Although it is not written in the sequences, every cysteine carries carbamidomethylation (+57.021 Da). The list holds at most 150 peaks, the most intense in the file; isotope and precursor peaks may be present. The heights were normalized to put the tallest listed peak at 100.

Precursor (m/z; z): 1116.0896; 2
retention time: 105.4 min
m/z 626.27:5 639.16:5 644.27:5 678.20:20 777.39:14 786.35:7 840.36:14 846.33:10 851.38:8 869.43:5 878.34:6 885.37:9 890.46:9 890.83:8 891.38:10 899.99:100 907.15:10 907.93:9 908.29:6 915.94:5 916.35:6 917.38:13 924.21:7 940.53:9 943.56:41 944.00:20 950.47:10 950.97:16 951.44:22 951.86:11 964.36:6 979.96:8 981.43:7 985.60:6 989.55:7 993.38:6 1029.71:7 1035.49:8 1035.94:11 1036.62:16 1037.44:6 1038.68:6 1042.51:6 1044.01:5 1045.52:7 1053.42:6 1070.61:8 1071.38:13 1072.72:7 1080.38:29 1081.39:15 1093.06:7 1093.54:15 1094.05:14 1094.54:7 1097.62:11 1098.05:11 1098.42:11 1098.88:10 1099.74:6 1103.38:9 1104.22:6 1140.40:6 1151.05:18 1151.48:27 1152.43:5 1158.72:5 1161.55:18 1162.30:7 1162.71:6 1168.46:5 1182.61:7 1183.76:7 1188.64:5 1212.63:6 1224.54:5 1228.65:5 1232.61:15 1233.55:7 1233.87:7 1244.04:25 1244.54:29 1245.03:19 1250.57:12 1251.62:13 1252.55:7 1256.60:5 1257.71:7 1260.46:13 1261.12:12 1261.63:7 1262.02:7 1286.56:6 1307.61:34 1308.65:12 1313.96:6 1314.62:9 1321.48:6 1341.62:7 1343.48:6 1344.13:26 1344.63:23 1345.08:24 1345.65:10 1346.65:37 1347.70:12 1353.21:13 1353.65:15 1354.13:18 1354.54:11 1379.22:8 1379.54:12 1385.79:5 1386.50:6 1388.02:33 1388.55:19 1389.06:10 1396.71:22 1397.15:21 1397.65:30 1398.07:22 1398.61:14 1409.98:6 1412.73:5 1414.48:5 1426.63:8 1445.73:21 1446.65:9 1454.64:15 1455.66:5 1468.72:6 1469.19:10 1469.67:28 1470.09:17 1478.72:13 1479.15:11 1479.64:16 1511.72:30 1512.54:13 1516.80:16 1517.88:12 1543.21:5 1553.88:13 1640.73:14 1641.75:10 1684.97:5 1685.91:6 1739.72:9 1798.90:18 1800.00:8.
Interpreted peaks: 678.20 y6+; 777.39 y7+ +V; 890.46 y8+ +L; 989.55 y9+ +V; 1161.55 y11+ +GD; 1232.61 y12+ +A; 1346.65 y13+ +N; 1445.73 y14+ +V; 1516.80 y15+ +A; 851.38 y17++ +GQ; 1798.90 y18+ +P; 899.99 y18++; 943.56 y19++ +S; 786.35 b8+; 885.37 b9+ +V; 1070.61 b11+ +NA; 1341.62 b14+ +GDV; 1454.64 b15+ +L; 1553.88 b16+ +V; 1640.73 b17+ +S; 981.43 b10-H2O+; 1053.42 b11-NH3+; 1224.54 b13-H2O+; 1233.55 y12+ iso1; 1347.70 y13+ iso1; 1446.65 y14+ iso1; 1455.66 b15+ iso1; 1517.88 y15+ iso1; 1641.75 b17+ iso1; 1800.00 y18+ iso1
Best candidate: VFVSPGQAVNAGDVLVSIEAMK - 99%
PTMs: none
Elemental formula: C99H163N25O31S
Precursor error: -0.9 ppm
Matched intensity: 26%
Cleavages seen: 13 of 21
Observed mass: 2230.165 Da
Order not shown by the fragments: V1-V3, G6-Q7, G12-D13, I18-K22

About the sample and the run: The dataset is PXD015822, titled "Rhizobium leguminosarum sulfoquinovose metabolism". The biological source of the sample is Rhizobium cf. leguminosarum. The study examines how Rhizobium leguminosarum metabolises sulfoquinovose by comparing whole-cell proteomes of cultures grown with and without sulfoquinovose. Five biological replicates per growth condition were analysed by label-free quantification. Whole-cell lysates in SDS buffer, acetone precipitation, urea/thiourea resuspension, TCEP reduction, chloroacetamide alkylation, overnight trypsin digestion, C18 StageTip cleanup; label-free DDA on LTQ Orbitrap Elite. Conditions of this sample: material: whole cell lysate; treatment: sulfoquinovose. Proteins were digested with trypsin. Fragmentation was carried out by CID, with LTQ Orbitrap Elite as the instrument. MS2 resolution: low (0.5 m/z tolerance).